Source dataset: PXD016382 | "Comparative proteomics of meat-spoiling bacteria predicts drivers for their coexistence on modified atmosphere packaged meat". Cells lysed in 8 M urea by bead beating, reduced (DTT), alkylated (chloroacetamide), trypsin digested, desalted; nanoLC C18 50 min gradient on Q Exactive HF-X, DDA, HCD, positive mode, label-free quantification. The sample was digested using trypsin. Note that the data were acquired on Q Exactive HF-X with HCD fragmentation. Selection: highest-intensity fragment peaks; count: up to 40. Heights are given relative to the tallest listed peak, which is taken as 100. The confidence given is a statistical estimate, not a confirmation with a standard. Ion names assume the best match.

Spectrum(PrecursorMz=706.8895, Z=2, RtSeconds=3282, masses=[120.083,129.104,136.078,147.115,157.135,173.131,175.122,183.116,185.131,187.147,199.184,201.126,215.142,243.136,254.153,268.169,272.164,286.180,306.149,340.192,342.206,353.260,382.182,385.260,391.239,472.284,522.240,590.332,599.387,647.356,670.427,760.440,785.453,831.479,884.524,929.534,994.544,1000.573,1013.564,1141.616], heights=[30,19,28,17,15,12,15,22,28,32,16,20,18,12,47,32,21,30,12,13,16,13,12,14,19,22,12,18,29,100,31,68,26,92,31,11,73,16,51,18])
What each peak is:
175.122  y1 +R
590.332  y5
647.356  y6 +G
760.440  y7 +L
831.479  y8 +A
994.544  y9 +Y
1141.616  y10 +F
201.126  b2 +LS
272.164  b3 +A
183.116  b2-H2O
254.153  b3-H2O
173.131  a2
306.149  int SAF
382.182  int AFY
120.083  F immonium
136.078  Y immonium
Call: LSAFYALGSINTR
How sure: 0.99
Could also be: n/a
Calculated mass: 1411.7460 Da; Mass error: +13.1 ppm; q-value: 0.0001; Order not fixed by the main ion series: L1-S2, S9-T12
Likely co-fragmented peptide: LATIEVDAPLEIK (2+, m/z 706.41): y1 147.115, b2 185.131, b3 286.180, y5 599.387, y7 785.453, y8 884.524, y9 1013.564